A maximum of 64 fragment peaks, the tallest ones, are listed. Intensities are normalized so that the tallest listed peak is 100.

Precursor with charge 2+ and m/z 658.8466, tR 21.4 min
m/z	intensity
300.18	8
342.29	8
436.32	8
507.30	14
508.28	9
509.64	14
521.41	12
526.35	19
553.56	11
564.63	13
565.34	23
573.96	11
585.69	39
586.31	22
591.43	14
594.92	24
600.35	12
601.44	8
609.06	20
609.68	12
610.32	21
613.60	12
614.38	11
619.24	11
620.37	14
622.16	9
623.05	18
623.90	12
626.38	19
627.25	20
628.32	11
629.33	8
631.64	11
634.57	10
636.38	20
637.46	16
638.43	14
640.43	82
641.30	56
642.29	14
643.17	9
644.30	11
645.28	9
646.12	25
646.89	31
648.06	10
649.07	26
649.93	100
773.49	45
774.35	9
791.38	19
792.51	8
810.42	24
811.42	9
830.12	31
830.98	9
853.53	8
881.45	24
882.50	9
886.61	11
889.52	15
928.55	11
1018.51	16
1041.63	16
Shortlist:
- VAQHAFHHLEK: very strong
PTMs: none | Monoisotopic mass: 1315.6786 Da | Share of listed intensity explained: 27% | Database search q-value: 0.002 | Protein's organism: Chlamydomonas reinhardtii | Order taken from the database: V1-A2, F6-H7, H8-E10
Peak annotations: 436.32 (b4), 507.30 (b5), 526.35 (y4), 573.96 (y9++), 585.69 (b10++), 636.38 (b6-H2O), 649.93 (precursor-H2O++), 791.38 (b7), 810.42 (y6), 811.42 (y6 M+1), 881.45 (y7), 882.50 (y7 M+1), 1018.51 (y8)

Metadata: The sample derives from Chlamydomonas reinhardtii. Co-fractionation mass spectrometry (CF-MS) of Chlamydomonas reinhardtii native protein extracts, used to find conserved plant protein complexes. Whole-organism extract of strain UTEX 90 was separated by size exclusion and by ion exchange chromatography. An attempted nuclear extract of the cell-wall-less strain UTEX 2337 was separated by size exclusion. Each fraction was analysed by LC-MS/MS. Experimental condition: run type: fraction series; material: whole cells; fraction: 50. enzyme=trypsin. Fragmentation: CID. The fragment scans are low resolution (about ±0.5 m/z).